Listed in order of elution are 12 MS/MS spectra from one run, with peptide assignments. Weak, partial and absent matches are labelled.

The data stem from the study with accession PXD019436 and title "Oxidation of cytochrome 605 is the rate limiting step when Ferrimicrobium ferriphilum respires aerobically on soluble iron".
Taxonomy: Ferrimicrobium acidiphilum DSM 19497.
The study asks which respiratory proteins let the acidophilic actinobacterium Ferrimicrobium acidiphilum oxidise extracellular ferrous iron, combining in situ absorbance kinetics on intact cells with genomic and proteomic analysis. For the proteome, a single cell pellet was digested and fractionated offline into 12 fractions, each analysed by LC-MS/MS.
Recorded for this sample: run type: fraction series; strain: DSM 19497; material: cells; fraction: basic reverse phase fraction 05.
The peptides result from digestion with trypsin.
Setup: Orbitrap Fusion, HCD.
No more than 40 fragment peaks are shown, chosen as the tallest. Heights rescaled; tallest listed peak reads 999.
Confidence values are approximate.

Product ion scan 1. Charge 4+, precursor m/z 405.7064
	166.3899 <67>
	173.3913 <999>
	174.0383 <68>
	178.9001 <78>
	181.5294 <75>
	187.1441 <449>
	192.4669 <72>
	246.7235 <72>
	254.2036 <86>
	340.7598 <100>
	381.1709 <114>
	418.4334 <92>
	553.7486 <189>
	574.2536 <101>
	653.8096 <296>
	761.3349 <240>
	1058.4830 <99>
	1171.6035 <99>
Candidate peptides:
1. TIVSIHAHPDDEASK	60%
2. anything else	40%
Neutral mass: 1618.796 Da
Ion assignments:
| m/z | ion |
|---|---|
| 187.1441 | a2 |
| 381.1709 | y7++ |
| 553.7486 | y10++ |
| 653.8096 | y12++ |
| 761.3349 | y7 |

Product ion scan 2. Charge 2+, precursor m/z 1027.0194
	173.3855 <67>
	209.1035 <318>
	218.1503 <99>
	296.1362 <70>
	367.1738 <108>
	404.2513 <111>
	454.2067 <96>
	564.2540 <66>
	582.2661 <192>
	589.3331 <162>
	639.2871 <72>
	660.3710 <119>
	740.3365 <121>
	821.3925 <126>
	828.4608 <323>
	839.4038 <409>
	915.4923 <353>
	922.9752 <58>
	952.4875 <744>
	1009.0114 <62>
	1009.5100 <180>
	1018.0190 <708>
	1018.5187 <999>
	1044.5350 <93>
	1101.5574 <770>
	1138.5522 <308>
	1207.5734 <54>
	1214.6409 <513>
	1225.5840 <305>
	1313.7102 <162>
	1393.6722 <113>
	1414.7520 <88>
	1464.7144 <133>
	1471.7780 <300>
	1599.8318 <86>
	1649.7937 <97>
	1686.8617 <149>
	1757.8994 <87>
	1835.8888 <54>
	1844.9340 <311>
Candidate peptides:
1. HASASQGTVIGESPAAGQSVAK	99%
Cleavages seen: 16 of 21 | Neutral mass: 2052.024 Da
Ion assignments:
| m/z | ion |
|---|---|
| 209.1035 | b2 |
| 218.1503 | y2 |
| 296.1362 | b3 |
| 367.1738 | b4 |
| 404.2513 | y4 |
| 454.2067 | b5 |
| 564.2540 | b6-H2O |
| 582.2661 | b6 |
| 589.3331 | y6 |
| 639.2871 | b7 |
| 660.3710 | y7 |
| 740.3365 | b8 |
| 821.3925 | b9-H2O |
| 828.4608 | y9 |
| 839.4038 | b9 |
| 915.4923 | y10 |
| 922.9752 | y20++ |
| 952.4875 | b10 |
| 1009.5100 | b11 |
| 1018.0190 | p-H2O++ |
| 1018.5187 | p-H2O++ 13C |
| 1044.5350 | y11 |
| 1101.5574 | y12 |
| 1138.5522 | b12 |
| 1207.5734 | b13-H2O |
| 1214.6409 | y13 |
| 1225.5840 | b13 |
| 1313.7102 | y14 |
| 1393.6722 | b15 |
| 1414.7520 | y15 |
| 1464.7144 | b16 |
| 1471.7780 | y16 |
| 1599.8318 | y17 |
| 1649.7937 | b18 |
| 1686.8617 | y18 |
| 1757.8994 | y19 |
| 1835.8888 | b20 |
| 1844.9340 | y20 |

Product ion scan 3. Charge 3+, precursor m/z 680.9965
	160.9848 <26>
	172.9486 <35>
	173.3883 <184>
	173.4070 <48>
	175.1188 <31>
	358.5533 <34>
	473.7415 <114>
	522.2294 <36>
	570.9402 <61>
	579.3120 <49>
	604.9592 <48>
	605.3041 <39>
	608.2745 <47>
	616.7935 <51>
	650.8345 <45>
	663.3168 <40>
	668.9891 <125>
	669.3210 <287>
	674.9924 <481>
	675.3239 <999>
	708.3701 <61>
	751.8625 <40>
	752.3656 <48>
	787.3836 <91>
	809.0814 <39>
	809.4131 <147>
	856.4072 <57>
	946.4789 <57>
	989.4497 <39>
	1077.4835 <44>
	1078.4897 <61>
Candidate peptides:
1. QTTHASDGSPLHTEAGYIR	90%
Cleavages seen: 8 of 18 | Neutral mass: 2039.968 Da
Ion assignments:
| m/z | ion |
|---|---|
| 175.1188 | y1 |
| 473.7415 | y8++ |
| 522.2294 | b5-NH3 |
| 570.9402 | y16+++ |
| 608.2745 | b6-H2O |
| 616.7935 | b12++ |
| 650.8345 | y12++ |
| 674.9924 | p-H2O+++ |
| 675.3239 | p-NH3+++ |
| 708.3701 | y6 |
| 751.8625 | y14++ |
| 752.3656 | y14++ 13C |
| 787.3836 | y15++ |
| 809.4131 | y7 |
| 946.4789 | y8 |
| 1077.4835 | b11-H2O |
| 1078.4897 | b11-NH3 |

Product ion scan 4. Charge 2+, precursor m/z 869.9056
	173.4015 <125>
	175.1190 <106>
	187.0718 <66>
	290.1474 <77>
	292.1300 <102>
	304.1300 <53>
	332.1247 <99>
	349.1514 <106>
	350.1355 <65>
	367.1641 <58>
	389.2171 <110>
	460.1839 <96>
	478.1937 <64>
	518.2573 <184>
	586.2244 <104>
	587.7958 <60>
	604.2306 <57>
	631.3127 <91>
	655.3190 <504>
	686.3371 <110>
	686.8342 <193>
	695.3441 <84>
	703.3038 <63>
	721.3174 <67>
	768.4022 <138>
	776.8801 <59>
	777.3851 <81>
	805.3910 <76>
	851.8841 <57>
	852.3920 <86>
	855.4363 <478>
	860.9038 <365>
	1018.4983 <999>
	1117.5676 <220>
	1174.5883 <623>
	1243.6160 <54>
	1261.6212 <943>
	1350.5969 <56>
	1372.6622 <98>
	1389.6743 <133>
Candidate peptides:
1. EGYQSGVYSIHEVDR	99%
Cleavages seen: 14 of 14 | Neutral mass: 1737.797 Da
Ion assignments:
| m/z | ion |
|---|---|
| 175.1190 | y1 |
| 187.0718 | b2 |
| 290.1474 | y2 |
| 292.1300 | int. YQ |
| 332.1247 | b3-H2O |
| 349.1514 | int. GYQ |
| 350.1355 | b3 |
| 389.2171 | y3 |
| 460.1839 | b4-H2O |
| 478.1937 | b4 |
| 518.2573 | y4 |
| 587.7958 | y10++ |
| 604.2306 | b6-H2O |
| 631.3127 | y11++ |
| 655.3190 | y5 |
| 686.3371 | y12-H2O++ |
| 686.8342 | y12-NH3++ |
| 695.3441 | y12++ |
| 703.3038 | b7-H2O |
| 721.3174 | b7 |
| 768.4022 | y6 |
| 776.8801 | y13++ |
| 777.3851 | y13++ 13C |
| 805.3910 | y14++ |
| 855.4363 | y7 |
| 860.9038 | p-H2O++ |
| 1018.4983 | y8 |
| 1117.5676 | y9 |
| 1174.5883 | y10 |
| 1243.6160 | y11-H2O |
| 1261.6212 | y11 |
| 1350.5969 | b12 |
| 1372.6622 | y12-NH3 |
| 1389.6743 | y12 |

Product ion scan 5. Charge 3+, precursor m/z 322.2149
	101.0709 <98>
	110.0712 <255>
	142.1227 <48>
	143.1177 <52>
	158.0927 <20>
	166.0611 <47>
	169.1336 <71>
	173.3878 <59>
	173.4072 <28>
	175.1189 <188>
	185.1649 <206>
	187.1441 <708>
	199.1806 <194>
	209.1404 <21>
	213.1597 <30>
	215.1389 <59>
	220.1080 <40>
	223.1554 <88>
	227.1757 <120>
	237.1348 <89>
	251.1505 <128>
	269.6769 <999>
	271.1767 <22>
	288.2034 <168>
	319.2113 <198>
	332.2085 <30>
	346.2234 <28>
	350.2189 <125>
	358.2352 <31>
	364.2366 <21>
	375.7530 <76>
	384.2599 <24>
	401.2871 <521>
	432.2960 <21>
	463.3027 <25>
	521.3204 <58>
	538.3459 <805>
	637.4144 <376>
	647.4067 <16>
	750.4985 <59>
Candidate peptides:
1. TLLVHLLR	99%
Cleavages seen: 7 of 7 | Neutral mass: 963.623 Da
Ion assignments:
| m/z | ion |
|---|---|
| 110.0712 | imm(H) |
| 158.0927 | y1-NH3 |
| 175.1189 | y1 |
| 185.1649 | int. LV-CO |
| 187.1441 | a2 |
| 199.1806 | int. LL-CO |
| 209.1404 | int. VH-CO |
| 213.1597 | int. LV |
| 215.1389 | b2 |
| 223.1554 | int. HL-CO |
| 227.1757 | int. LL |
| 237.1348 | int. VH |
| 251.1505 | int. HL |
| 269.6769 | y4++ |
| 271.1767 | y2-NH3 |
| 288.2034 | y2 |
| 319.2113 | y5++ |
| 350.2189 | int. LVH |
| 364.2366 | int. HLL |
| 375.7530 | y6++ |
| 384.2599 | y3-NH3 |
| 401.2871 | y3 |
| 432.2960 | y7++ |
| 463.3027 | int. LLVH |
| 521.3204 | y4-NH3 |
| 538.3459 | y4 |
| 637.4144 | y5 |
| 750.4985 | y6 |

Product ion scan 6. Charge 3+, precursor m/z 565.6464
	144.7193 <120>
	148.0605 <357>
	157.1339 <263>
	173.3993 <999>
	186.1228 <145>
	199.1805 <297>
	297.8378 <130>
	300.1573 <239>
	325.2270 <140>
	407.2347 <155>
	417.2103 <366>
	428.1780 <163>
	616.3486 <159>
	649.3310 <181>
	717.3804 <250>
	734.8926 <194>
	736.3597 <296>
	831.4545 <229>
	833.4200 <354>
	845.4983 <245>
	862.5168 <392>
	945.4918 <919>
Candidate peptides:
1. LIGVHLTGAPSGWTSAK	90%
Cleavages seen: 4 of 16 | Neutral mass: 1693.917 Da
Ion assignments:
| m/z | ion |
|---|---|
| 199.1805 | a2 |
| 417.2103 | y8++ |
| 649.3310 | y6 |
| 734.8926 | y15++ |
| 736.3597 | y7 |
| 833.4200 | y8 |
| 862.5168 | b9 |

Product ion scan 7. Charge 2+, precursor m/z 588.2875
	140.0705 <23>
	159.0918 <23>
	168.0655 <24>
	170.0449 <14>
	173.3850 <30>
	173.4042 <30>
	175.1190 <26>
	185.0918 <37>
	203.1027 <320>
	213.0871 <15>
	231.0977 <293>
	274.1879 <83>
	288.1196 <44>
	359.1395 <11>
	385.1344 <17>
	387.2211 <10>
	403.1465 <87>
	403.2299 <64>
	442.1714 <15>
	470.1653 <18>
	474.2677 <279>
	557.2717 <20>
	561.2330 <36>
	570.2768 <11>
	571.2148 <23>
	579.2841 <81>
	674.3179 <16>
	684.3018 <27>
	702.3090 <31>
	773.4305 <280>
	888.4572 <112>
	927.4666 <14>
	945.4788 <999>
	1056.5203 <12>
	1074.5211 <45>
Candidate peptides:
1. TEGDWLAEVR	99%
Cleavages seen: 8 of 9 | Neutral mass: 1174.560 Da
Ion assignments:
| m/z | ion |
|---|---|
| 159.0918 | imm(W) |
| 175.1190 | y1 |
| 203.1027 | a2 |
| 213.0871 | b2-H2O |
| 231.0977 | b2 |
| 274.1879 | y2 |
| 288.1196 | b3 |
| 385.1344 | b4-H2O |
| 387.2211 | y6++ |
| 403.1465 | b4 |
| 403.2299 | y3 |
| 474.2677 | y4 |
| 571.2148 | b5-H2O |
| 579.2841 | p-H2O++ |
| 674.3179 | a6 |
| 684.3018 | b6-H2O |
| 702.3090 | b6 |
| 773.4305 | y6 |
| 888.4572 | y7 |
| 927.4666 | y8-H2O |
| 945.4788 | y8 |
| 1056.5203 | y9-H2O |
| 1074.5211 | y9 |

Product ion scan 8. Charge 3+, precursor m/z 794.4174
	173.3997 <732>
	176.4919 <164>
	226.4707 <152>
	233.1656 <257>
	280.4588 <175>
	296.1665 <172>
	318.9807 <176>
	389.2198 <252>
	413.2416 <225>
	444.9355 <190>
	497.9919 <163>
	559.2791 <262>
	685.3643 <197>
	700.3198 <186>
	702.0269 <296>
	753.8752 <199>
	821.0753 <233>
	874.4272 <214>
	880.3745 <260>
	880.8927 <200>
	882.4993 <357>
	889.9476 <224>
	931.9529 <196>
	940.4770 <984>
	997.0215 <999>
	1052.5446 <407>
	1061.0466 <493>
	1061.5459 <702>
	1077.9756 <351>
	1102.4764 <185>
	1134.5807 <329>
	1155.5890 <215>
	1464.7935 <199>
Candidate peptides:
1. IFQITSNAHTLTGDGPGVLFHR	90%
Cleavages seen: 9 of 21 | Neutral mass: 2380.230 Da
Ion assignments:
| m/z | ion |
|---|---|
| 233.1656 | a2 |
| 389.2198 | b3 |
| 413.2416 | y7++ |
| 685.3643 | y13++ |
| 882.4993 | y8 |
| 889.9476 | y17++ |
| 931.9529 | y18-NH3++ |
| 940.4770 | y18++ |
| 997.0215 | y19++ |
| 1052.5446 | y20-NH3++ |
| 1061.0466 | y20++ |
| 1061.5459 | y20++ 13C |
| 1134.5807 | y21++ |
| 1155.5890 | y11 |

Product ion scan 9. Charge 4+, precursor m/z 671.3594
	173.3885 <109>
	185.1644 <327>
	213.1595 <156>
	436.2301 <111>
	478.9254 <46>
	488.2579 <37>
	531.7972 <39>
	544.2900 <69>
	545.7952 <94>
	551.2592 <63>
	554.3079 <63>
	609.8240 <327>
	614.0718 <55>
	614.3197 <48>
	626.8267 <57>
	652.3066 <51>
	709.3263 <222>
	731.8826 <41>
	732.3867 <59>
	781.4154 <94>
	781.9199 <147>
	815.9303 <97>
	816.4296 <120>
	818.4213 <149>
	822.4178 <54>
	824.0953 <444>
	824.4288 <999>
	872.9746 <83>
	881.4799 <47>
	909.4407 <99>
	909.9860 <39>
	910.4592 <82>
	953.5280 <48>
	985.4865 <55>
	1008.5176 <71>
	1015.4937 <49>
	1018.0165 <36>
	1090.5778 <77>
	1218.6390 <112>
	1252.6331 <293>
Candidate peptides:
1. LVPDQIRPFVHQPFVSLGTDGFGR	90%
Cleavages seen: 9 of 23 | Neutral mass: 2681.408 Da
Ion assignments:
| m/z | ion |
|---|---|
| 185.1644 | a2 |
| 213.1595 | b2 |
| 436.2301 | y4 |
| 551.2592 | y5 |
| 626.8267 | y12++ |
| 652.3066 | y6 |
| 709.3263 | y7 |
| 822.4178 | y8 |
| 824.0953 | y22+++ |
| 824.4288 | y22+++ 13C |
| 909.4407 | y9 |
| 1008.5176 | y10 |
| 1252.6331 | y12 |

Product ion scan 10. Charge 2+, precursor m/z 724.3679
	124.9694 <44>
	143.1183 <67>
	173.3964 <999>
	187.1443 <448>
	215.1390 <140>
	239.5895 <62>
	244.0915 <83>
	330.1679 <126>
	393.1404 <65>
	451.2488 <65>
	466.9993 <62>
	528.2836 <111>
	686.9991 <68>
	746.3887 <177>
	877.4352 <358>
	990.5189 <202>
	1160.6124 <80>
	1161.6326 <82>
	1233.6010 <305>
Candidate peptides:
1. TLDQLMFAFYAK	99%
Cleavages seen: 6 of 11 | Neutral mass: 1446.721 Da
Ion assignments:
| m/z | ion |
|---|---|
| 187.1443 | a2 |
| 215.1390 | b2 |
| 244.0915 | int. DQ |
| 330.1679 | b3 |
| 528.2836 | y4 |
| 746.3887 | y6 |
| 877.4352 | y7 |
| 990.5189 | y8 |
| 1233.6010 | y10 |

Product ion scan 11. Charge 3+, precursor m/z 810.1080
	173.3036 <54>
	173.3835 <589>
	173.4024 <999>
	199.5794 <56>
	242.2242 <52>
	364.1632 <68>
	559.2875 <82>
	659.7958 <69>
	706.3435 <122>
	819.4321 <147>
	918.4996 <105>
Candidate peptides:
1. DAVEIAQAALLAGSSLVIFPEGTR	60%
2. anything else	40%
Neutral mass: 2427.302 Da
Ion assignments:
| m/z | ion |
|---|---|
| 559.2875 | y5 |
| 706.3435 | y6 |
| 819.4321 | y7 |
| 918.4996 | y8 |

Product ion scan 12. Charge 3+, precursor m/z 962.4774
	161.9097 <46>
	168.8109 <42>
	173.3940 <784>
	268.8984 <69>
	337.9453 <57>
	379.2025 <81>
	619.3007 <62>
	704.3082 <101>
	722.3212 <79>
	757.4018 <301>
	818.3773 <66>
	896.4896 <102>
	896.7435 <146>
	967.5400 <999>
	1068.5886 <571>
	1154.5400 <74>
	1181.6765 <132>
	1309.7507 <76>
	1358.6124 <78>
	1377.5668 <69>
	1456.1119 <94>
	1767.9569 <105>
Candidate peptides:
1. SYSPTWFTYNELSQITPLPIAWDR	90%
Cleavages seen: 6 of 23 | Neutral mass: 2884.410 Da
Ion assignments:
| m/z | ion |
|---|---|
| 379.2025 | y6++ |
| 704.3082 | b6-H2O |
| 722.3212 | b6 |
| 757.4018 | y6 |
| 967.5400 | y8 |
| 1068.5886 | y9 |
| 1181.6765 | y10 |
| 1309.7507 | y11 |